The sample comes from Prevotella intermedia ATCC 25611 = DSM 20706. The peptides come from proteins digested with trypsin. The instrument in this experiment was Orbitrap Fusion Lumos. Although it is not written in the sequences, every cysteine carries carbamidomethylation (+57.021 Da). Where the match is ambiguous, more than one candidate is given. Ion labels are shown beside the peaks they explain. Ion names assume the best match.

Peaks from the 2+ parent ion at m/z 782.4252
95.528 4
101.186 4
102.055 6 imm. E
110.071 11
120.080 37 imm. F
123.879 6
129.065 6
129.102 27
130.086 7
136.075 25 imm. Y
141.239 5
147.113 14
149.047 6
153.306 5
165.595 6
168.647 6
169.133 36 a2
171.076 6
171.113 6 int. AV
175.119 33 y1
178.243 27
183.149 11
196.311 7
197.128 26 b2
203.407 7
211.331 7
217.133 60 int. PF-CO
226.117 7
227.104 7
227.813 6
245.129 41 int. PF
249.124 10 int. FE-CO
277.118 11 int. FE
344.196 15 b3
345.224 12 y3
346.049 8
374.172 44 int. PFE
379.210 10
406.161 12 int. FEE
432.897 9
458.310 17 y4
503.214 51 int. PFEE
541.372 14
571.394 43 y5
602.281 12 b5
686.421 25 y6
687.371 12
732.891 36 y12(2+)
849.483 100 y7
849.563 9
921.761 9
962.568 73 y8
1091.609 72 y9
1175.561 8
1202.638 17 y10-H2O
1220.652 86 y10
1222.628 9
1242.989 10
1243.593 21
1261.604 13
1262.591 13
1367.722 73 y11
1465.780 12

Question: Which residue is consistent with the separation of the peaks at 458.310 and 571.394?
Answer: gap=113.084; residue=leucine or isoleucine (L/I); residue mass=113.084

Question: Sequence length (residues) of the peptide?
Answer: 13 residues long.

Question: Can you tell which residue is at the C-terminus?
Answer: The residue is arginine (R).

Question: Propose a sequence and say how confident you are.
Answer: VPFEEIYDILAVR (prob. 99%)

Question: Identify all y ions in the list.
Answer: y1, y3, y4, y5, y6, y7, y8, y9, y10, y11 and y12.

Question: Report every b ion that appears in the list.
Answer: b2, b3 and b5.

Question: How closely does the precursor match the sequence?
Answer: The calculated m/z equals 782.4245; accordingly, the error equals +0.9 ppm.

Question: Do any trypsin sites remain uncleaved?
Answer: Missed cleavages: none.